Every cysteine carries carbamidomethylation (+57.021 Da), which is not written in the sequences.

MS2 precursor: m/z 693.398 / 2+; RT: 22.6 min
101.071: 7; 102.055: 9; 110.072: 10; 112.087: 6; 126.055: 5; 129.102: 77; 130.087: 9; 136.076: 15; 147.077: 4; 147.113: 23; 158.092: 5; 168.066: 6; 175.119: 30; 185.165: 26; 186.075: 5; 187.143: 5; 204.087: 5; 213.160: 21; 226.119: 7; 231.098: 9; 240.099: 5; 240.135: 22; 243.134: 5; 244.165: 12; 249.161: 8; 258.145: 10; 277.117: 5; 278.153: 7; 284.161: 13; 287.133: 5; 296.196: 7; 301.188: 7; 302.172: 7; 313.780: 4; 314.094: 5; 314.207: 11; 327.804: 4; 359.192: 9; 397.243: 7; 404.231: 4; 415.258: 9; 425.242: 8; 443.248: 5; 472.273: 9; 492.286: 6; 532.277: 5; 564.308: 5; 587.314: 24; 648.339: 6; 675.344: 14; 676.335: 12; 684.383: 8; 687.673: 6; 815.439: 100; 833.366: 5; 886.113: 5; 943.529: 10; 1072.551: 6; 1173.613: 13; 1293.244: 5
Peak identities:
175.119  y1 +R
404.231  y3 +TQ
532.277  y4 +Q
815.439  y7 +PSV
943.529  y8 +K
472.273  y8++
1173.613  y10 +TE
587.314  y10++
213.160  b2 +VI
314.207  b3 +T
443.248  b4 +E
158.092  y1-NH3
296.196  b3-H2O
425.242  b4-H2O
185.165  a2
415.258  a4
684.383  p-H2O++
231.098  internal TE
240.135  internal EK-H2O
258.145  internal EK
284.161  internal PSV
359.192  internal TEK
101.071  imm Q
102.055  imm E
112.087  imm R-NH3
Candidates: {"VITEKPSVQTQR": "99%"}
PTMs: none; Elemental formula: C59H104N18O20; Monoisotopic mass: 1384.7674 Da; Intensity explained: 54%; Bond coverage: 7 of 11; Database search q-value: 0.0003; Species: Mus musculus; Precursor neutral mass: 1384.781 Da; Order not shown by the fragments: V1-I2, P6-V8, T10-Q11

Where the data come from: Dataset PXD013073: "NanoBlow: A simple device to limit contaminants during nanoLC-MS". Source organism: Mus musculus. Recorded for this sample: material: brain tryptic digest; dose: 100 ng peptide injected. Cleaved with trypsin. Mass spectrometer Q Exactive, fragmentation HCD.